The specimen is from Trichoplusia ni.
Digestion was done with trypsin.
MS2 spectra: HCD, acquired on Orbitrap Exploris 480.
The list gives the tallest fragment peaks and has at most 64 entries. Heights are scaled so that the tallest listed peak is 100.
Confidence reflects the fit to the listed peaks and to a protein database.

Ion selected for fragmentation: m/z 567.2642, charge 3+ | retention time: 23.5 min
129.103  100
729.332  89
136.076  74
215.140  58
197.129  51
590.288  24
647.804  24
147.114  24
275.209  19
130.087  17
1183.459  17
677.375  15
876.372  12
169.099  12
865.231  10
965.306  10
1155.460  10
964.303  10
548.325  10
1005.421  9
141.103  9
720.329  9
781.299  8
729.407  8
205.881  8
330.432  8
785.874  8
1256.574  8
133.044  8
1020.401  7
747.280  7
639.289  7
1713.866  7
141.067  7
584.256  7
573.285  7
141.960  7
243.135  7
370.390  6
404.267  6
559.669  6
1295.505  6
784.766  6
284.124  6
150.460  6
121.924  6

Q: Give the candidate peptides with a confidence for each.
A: ELYDRC(cam)GEEC(cam)LKK
How sure: 0.99

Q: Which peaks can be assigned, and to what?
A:
147.114 → y1
275.209 → y2
548.325 → y4
677.375 → y5
590.288 → y9^2
647.804 → y10^2
729.332 → y11^2
785.874 → y12^2
243.135 → b2
129.103 → y1-H2O
130.087 → y1-NH3
639.289 → y10-NH3^2
720.329 → y11-H2O^2
876.372 → b7-H2O
1005.421 → b8-H2O
215.140 → a2
133.044 → Imm-C(cam)
136.076 → Imm-Y

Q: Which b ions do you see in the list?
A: b2.